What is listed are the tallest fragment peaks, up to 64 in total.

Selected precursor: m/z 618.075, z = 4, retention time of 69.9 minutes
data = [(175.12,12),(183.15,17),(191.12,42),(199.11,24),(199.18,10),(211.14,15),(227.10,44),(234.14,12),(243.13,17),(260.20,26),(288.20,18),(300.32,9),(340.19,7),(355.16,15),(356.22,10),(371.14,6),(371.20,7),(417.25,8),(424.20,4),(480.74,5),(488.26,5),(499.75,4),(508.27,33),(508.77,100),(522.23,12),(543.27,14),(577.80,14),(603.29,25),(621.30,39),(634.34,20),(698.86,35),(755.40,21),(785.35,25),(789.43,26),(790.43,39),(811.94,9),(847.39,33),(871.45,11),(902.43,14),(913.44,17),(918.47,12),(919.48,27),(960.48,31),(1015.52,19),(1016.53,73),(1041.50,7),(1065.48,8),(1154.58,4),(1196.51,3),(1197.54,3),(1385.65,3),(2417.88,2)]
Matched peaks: 234.14 y2 +SK, 371.20 y3 +H, 785.35 y8, 913.44 y9 +K, 1041.50 y10 +Q, 1154.58 y11 +L, 577.80 y11^2, 634.34 y12^2 +L, 698.86 y13^2 +E, 755.40 y14^2 +I, 811.94 y15^2 +L, 522.23 b5, 621.30 b6 +V, 847.39 b8 +PE, 424.20 b8^2, 960.48 b9 +L, 480.74 b9^2, 603.29 b6-18, 340.19 int(PEL), 356.22 int(ELI)
Peptide candidates:
* DPAHTVPELIELLQKGDGNAHSK, probability 0.99
Formula: C107H173N31O36 | Matched intensity: 34% | Bond coverage: 12 of 22 | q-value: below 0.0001 | Organism: Mus musculus | Observed mass: 2468.271 Da | Order taken from the database: D1-T5, P7-E8, G16-A20, S22-K23
Another precursor seems to contribute: AFPEQMLELR (2+), giving 175.12 y1, 288.20 y2, 417.25 y3, 789.43 y6, 918.47 y7, 1015.52 y8

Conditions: Sample source (organism): Mus musculus. The sample: material: nuclear extract; extract: GFP-trap immunoprecipitate. Cleavage enzyme: trypsin. Measured on Q Exactive HF-X (HCD).